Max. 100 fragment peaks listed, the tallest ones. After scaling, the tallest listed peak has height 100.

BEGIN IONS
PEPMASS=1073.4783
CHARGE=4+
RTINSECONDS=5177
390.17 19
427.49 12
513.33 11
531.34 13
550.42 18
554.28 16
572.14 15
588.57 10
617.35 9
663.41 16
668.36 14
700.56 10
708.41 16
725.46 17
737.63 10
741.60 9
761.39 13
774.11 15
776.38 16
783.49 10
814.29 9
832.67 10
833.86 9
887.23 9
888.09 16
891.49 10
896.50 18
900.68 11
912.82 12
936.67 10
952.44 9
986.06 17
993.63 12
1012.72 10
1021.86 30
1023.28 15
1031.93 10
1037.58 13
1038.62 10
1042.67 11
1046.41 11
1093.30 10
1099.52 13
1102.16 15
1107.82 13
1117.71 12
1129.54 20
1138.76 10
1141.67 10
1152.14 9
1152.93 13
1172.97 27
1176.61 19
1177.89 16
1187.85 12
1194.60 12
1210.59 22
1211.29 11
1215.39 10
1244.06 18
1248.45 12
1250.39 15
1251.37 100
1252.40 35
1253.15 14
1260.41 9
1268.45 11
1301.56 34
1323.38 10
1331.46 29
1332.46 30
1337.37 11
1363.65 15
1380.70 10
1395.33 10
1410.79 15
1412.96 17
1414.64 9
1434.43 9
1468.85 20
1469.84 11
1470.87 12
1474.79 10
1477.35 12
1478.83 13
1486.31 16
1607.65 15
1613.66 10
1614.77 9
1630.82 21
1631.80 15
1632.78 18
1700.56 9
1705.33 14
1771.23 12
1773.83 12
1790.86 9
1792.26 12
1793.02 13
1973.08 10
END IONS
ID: DNC[Carbamidomethyl]C[Carbamidomethyl]ILDERFGSYC[Carbamidomethyl]PTTC[Carbamidomethyl]GIADFLSNYQTSVDKDLR 99%
Modified residues: carbamidomethylation on C3, carbamidomethylation on C4, carbamidomethylation on C14 and carbamidomethylation on C18
Elemental formula: C180H276N50O64S4
Calculated mass: 4289.8762 Da
Precursor error: +1.8 ppm
Share of listed intensity explained: 32%
Cleavages seen: 15 of 35
Protein match: Fibrinogen gamma chain (FGG, A0AC11BYL8)
Taxon: Ovis aries
Residues whose order the peaks leave open: D1-C3, E8-R9, F10-G11, P15-T16, T17-C18, G19-S25, N26-T29, S30-D32, K33-R36
Fragment assignments:
b3	390.17
y4	531.34
b4	550.42
b5	663.41
b6	776.38
y7	832.67
y23+++	888.09
b7	891.49
y18++	1021.86
y20++	1152.14
b9	1176.61
b20++ or y31+++	1210.59
y22++	1251.37
y33+++	1301.56
y23++	1331.46
b11-NH3	1363.65
b11	1380.70
y24++	1412.96
b25++	1477.35
b13	1630.82
b13 M+1	1631.80
b30++ or b14-NH3	1773.83
b14	1790.86

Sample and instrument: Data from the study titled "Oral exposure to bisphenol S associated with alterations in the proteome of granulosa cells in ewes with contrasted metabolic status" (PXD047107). The specimen is from Ovis aries. Granulosa cells lysed in SDS buffer; 50 µg protein run on SDS-PAGE, cut into 4 strips, in-gel reduced, alkylated, trypsin digested, C18 cleaned; nanoLC (C18, 90 min gradient) on LTQ Orbitrap Velos Pro, positive DDA top-20 CID. Recorded for this sample: strain: Ile-de-France; material: granulosa cells from preovulatory follicles; fraction: gel band 4. Protein cleavage by trypsin. The data come from LTQ Orbitrap Velos. MS2 resolution: low (0.5 m/z tolerance).